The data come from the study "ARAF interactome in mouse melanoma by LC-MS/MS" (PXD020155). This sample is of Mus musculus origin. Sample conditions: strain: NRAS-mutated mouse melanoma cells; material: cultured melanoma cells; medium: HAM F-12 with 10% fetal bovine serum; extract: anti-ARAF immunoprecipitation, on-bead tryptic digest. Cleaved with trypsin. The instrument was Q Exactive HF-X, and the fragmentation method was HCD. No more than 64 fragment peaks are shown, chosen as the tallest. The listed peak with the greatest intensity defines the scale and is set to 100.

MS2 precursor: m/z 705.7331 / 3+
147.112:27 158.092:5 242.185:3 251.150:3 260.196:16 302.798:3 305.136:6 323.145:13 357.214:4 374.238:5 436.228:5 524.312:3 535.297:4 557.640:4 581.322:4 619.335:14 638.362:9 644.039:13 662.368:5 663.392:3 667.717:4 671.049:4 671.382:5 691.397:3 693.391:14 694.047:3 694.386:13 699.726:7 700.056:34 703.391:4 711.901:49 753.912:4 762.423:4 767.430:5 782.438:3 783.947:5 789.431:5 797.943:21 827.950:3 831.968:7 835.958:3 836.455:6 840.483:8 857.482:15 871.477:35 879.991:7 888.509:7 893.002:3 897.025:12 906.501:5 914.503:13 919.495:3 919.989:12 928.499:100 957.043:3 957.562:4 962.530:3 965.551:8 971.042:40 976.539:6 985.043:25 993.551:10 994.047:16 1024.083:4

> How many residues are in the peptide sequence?
Residues: 18.

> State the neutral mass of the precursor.
Taking the proton mass 1.00728 off the m/z and then multiplying by 3 gives 2114.177 Da.

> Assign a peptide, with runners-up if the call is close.
NAHLVSLRRFLDTAFNLK (confident)

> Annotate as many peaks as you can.
147.112 -> y1 | 260.196 -> y2 | 374.238 -> y3 | 693.391 -> y6 | 840.483 -> y14^2 | 897.025 -> y15^2 | 965.551 -> y16^2 | 644.039 -> y16^3 | 667.717 -> y17^3 | 323.145 -> b3 | 436.228 -> b4 | 535.297 -> b5 | 524.312 -> b9^2 | 711.901 -> b12^2 | 762.423 -> b13^2 | 797.943 -> b14^2 | 871.477 -> b15^2 | 928.499 -> b16^2 | 985.043 -> b17^2 | 242.185 -> y2-H2O | 357.214 -> y3-NH3 | 782.438 -> y13-NH3^2 | 831.968 -> y14-NH3^2 | 888.509 -> y15-NH3^2 | 957.043 -> y16-NH3^2 | 305.136 -> b3-H2O | 703.391 -> b12-NH3^2 | 753.912 -> b13-NH3^2 | 789.431 -> b14-NH3^2 | 919.495 -> b16-H2O^2 | 919.989 -> b16-NH3^2 | 158.092 -> a2 | 699.726 -> precursor-H2O^3 | 700.056 -> precursor-NH3^3 | 251.150 -> internal HL